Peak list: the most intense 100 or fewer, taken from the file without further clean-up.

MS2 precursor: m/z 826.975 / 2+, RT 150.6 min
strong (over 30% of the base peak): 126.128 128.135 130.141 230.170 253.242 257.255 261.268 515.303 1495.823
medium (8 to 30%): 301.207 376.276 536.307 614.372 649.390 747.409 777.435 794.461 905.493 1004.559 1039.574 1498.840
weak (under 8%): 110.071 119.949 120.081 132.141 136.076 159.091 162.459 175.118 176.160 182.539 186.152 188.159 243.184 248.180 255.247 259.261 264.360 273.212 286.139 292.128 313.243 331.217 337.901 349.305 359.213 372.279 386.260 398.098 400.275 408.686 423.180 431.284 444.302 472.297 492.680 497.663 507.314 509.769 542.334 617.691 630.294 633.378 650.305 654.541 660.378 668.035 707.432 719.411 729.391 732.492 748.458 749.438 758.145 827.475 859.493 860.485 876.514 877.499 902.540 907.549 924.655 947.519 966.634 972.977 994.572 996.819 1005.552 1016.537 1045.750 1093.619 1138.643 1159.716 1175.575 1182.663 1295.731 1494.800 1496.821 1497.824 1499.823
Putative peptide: (tmt)-AVDVYQVLC(cam)K(tmt)
Confidence in the match: secure, 99%
Theoretical neutral mass: 1651.9373 Da; Matched intensity: 48%; Cleavages seen: 9 of 9; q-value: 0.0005; Protein: glycerophosphocholine cholinephosphodiesterase (MGAL_10B033497, A0A8B6FLB8); Location: 289-298; Neutral mass: 1651.935 Da; Stretches of unproven order: none
Peak assignments: reporter ion = 130.141, reporter ion = 128.135, tag ion = 230.170, reporter ion = 126.128, b3 = 515.303, b6 = 905.493, b4 = 614.372, b5 = 777.435, y3 = 649.390, y1 = 376.276, b1 = 301.207, y2 = 536.307, b7 = 1004.559, y6 = 1039.574, b2 = 400.275, y4 = 748.458, a1 = 273.212, y5 = 876.514, imm. Y = 136.076, a6 = 877.499, a5 = 749.438, y7 = 1138.643, y5-NH3 = 859.493, a2 = 372.279

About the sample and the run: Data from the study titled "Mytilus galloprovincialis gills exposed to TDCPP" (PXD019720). Source organism: Mytilus galloprovincialis. Gill proteins extracted in urea/thiourea/CHAPS, pooled (4 gills), acetone-precipitated, reduced, alkylated, trypsin-digested, TMT6plex-labelled, high-pH reversed-phase fractionated (8 fractions); nanoLC-MS/MS on an LTQ Orbitrap Elite. enzyme=trypsin. Mass spectrometer used: LTQ Orbitrap Elite.